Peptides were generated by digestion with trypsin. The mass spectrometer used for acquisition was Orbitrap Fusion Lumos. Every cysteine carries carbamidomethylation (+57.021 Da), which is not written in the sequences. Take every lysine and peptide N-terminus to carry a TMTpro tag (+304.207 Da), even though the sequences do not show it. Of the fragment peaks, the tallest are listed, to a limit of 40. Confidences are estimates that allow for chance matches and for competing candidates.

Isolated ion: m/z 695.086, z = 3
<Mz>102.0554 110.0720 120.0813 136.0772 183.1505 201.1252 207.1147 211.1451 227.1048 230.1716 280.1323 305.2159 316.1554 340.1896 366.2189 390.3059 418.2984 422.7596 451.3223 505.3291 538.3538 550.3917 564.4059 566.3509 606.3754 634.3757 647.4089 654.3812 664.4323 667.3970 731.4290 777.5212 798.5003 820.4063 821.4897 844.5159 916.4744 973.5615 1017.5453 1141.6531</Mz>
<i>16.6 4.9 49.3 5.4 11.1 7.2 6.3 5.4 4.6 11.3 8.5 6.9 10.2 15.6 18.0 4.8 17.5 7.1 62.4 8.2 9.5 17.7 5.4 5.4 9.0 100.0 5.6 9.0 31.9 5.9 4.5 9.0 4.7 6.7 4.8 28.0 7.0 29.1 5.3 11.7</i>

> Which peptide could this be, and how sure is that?
1. LSEPLEVSFINVK (prob. 99%)

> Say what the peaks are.
102.0554  imm(E)
120.0813  imm(F)
183.1505  internal PL-CO
211.1451  internal PL
227.1048  internal EP
305.2159  tag ion
340.1896  internal EPL
390.3059  a1
418.2984  b1
451.3223  y1
505.3291  b2
550.3917  y2
606.3754  a3
634.3757  b3
647.4089  y3-NH3
664.4323  y3
731.4290  b4
777.5212  y4
844.5159  b5
973.5615  b6
1141.6531  b8-H2O

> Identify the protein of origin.
Nesprin-1 (Syne1, Q6ZWR6), residues 731 to 743.

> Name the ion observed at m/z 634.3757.
The signal at m/z 634.3757 corresponds to b3, namely the first 3 residues (LSE), charge 1+.